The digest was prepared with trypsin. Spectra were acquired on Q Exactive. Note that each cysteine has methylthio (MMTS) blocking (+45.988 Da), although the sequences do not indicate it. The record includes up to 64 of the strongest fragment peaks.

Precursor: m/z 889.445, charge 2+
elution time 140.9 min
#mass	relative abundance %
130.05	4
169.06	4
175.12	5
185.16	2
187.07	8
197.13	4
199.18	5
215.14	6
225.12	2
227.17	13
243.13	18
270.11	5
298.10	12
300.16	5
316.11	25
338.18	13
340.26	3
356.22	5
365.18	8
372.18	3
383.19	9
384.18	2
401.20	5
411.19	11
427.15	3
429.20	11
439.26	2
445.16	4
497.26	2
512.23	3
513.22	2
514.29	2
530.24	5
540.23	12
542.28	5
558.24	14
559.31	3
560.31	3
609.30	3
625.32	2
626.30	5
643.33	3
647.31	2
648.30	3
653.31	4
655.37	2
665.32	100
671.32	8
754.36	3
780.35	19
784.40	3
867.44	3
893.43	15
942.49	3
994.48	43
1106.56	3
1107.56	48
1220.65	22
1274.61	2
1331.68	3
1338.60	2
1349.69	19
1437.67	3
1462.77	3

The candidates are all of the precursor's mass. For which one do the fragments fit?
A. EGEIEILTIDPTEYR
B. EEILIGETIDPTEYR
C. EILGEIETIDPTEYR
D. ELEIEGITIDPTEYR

Answer: A (EGEIEILTIDPTEYR).

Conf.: secure
Explained peaks: y5 = 665.32 | y9 = 1107.56 | y8 = 994.48 | b3 = 316.11 | y10 = 1220.65 | y11 = 1349.69 | y6 = 780.35 | int. EI = 243.13 | y7 = 893.43 | b5 = 558.24 | y2 = 338.18 | int. IL = 227.17 | b5-H2O = 540.23 | b3-H2O = 298.10 | b4 = 429.20 | b4-H2O = 411.19 | b6 = 671.32 | b2 = 187.07 | int. LT = 215.14 | int. IL-CO = 199.18 | int. IEI = 356.22 | int. GEI = 300.16 | a4 = 401.20 | a5 = 530.24 | y1 = 175.12 | b2-H2O = 169.06 | int. LT-H2O = 197.13 | b6-H2O = 653.31 | y12 = 1462.77 | a6 = 643.33 | int. EIE = 372.18 | y5-NH3 = 648.30 | y11-H2O = 1331.68 | b8-H2O = 867.44 | b7 = 784.40 | int. EI-H2O = 225.12 | y5-H2O = 647.31